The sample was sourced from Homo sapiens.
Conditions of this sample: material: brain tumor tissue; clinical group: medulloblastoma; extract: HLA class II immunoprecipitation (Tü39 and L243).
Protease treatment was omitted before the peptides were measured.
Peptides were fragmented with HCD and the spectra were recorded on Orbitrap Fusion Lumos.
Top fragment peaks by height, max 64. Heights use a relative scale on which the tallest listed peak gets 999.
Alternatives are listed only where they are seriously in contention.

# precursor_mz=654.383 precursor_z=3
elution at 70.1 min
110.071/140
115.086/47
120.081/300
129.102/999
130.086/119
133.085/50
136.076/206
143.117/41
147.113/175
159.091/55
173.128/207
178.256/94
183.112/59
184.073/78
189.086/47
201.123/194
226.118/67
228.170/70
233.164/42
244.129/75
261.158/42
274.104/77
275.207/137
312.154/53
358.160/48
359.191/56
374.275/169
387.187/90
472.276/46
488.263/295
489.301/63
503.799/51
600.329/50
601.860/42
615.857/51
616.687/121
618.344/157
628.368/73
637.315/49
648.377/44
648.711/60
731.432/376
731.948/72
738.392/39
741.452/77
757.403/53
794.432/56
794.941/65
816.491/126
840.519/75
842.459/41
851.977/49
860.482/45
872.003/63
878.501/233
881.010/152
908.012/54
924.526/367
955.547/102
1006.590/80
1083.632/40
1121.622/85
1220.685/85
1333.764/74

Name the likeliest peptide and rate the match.
LSEGLKLVDKFLEDVKK 0.99

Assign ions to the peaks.
129.102 is y1-H2O, 731.432 is y6, 924.526 is y16++, 120.081 is imm F, 878.501 is y7, 173.128 is a2, 201.123 is b2, 147.113 is y1, 374.275 is y3, 618.344 is y5, 881.010 is y15++, 275.207 is y2, 816.491 is y14++, 616.687 is y16+++, 130.086 is y1-NH3, 955.547 is b9, 387.187 is b4, 1220.685 is y10, 1121.622 is y9, 1006.590 is y8, 274.104 is int SEG, 741.452 is b7, 244.129 is int DK, 840.519 is b8, 1333.764 is y11, 628.368 is b6, 228.170 is int VK, 489.301 is y4, 872.003 is y15-H2O++, 648.711 is precursor-NH3+++, 183.112 is b2-H2O, 359.191 is a4, 794.432 is b14++, 908.012 is b16++, 312.154 is b3-H2O, 615.857 is b11++, 503.799 is y8++, 600.329 is y5-H2O, 358.160 is int LED, 472.276 is y4-NH3, 860.482 is y7-H2O, 648.377 is precursor-H2O+++, 233.164 is int FL-CO, 261.158 is int FL, 1083.632 is b10